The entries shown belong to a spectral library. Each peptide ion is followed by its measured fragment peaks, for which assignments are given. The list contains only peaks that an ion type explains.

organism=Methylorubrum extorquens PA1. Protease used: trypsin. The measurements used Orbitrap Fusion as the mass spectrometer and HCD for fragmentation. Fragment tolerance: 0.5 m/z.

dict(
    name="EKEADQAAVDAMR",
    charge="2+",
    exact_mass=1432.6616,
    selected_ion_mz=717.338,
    mz=[175.19,288.18,351.24,369.22,377.17,387.22,458.35,492.22,591.49,592.37,652.86,662.46,663.45,708.52,733.45,734.47,844.48,845.29,861.52,862.43,976.56,977.61,1047.58,1048.60,1057.55,1176.67,1177.82],
    intensity=[0.475,1.000,0.127,0.203,0.412,0.265,0.229,0.314,0.681,0.187,0.399,0.672,0.185,0.984,0.688,0.164,0.165,0.103,0.478,0.171,0.653,0.156,0.689,0.217,0.139,0.589,0.126],
    ann=["y1","y2-H2O","b6²⁺","b3-H2O","y3","b3","b4","y4","y5","y5 iso1","y12²⁺","y6","y6 iso1","p-H2O²⁺","y7","y7 iso1","y8-NH3","y8-NH3 iso1","y8","y8 iso1","y9","y9 iso1","y10","y10 iso1","b10","y11","y11 iso1"]
)
Estimated probability: 99%

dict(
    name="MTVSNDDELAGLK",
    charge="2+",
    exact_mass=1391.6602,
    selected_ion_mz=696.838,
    mz=[129.15,147.11,205.10,215.15,233.08,401.35,419.07,745.46,860.74,956.59,974.62,1061.55,1062.56,1160.68],
    intensity=[0.407,0.457,0.431,0.979,0.689,0.284,0.348,0.508,0.423,0.272,0.545,1.000,0.386,0.317],
    ann=["y1-H2O","y1","a2","b2-H2O","b2","b4-H2O","b4","y7","y8","y9-H2O","y9","y10","y10 iso1","y11"]
)
Estimated probability: 99%

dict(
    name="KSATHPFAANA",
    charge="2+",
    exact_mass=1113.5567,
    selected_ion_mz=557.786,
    mz=[186.14,204.09,371.25,385.23,420.75,456.22,493.72,497.31,507.32,513.60,525.28,526.30,590.34,769.42,911.52,986.56],
    intensity=[0.203,0.235,0.263,0.230,0.560,0.594,0.085,0.085,0.214,1.000,0.606,0.172,0.347,0.087,0.200,0.146],
    ann=["y2-H2O","y2","b4-NH3","b7²⁺","b8²⁺","b9²⁺","y10²⁺","a5","b5-H2O","b10²⁺","b5","b5 iso1","y6","b7","b9","y10"]
)
Estimated probability: 99%